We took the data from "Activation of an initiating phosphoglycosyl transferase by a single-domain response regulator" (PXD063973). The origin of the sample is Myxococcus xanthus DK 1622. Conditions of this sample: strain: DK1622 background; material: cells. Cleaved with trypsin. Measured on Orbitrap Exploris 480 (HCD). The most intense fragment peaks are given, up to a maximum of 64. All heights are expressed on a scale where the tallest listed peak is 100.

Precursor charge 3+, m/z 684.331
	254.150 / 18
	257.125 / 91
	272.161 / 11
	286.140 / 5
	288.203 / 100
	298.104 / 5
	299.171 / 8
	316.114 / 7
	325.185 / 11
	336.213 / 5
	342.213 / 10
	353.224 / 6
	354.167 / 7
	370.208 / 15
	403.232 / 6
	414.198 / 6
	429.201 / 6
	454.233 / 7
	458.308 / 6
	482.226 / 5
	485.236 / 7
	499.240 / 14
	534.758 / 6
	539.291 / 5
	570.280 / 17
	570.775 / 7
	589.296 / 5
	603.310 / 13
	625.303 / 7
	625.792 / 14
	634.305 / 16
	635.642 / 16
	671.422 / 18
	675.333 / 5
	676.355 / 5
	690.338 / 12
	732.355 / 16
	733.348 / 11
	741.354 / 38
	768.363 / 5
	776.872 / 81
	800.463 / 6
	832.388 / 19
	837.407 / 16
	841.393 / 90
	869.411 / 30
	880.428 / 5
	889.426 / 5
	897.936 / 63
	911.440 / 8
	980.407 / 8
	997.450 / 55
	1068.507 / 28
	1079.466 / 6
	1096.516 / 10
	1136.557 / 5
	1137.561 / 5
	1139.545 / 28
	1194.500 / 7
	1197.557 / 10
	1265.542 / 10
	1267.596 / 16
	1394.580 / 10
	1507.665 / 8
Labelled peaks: 288.203 -> y2 +LR; 403.232 -> y3 +D; 603.310 -> y5 +AE; 732.355 -> y6 +E; 869.411 -> y7 +H; 499.240 -> y8++ +Q; 1068.507 -> y9 +A; 534.758 -> y9++; 1139.545 -> y10 +A; 1267.596 -> y11 +Q; 634.305 -> y11++; 741.354 -> y13++ +DV; 776.872 -> y14++ +A; 841.393 -> y15++ +E; 897.936 -> y16++ +L; 257.125 -> b3 +AGQ; 370.208 -> b4 +L; 625.303 -> y11-H2O++; 625.792 -> y11-NH3++; 768.363 -> y14-NH3++; 832.388 -> y15-H2O++; 889.426 -> y16-NH3++; 482.226 -> b5-NH3; 342.213 -> a4; 286.140 -> ADV internal; 298.104 -> EAD-H2O internal; 299.171 -> GQL internal; 316.114 -> EAD internal; 414.198 -> ADVQ internal; 429.201 -> LEAD internal
Proposed sequence: AGQLEADVQAAQHEAEDLR
Reliability: 99%
Other candidates: none
Matched intensity: 69%
Bond coverage: 13 of 18
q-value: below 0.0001
Organism: Myxococcus xanthus
Stretches of unproven order: A1-Q3, D7-V8, A15-E16, L18-R19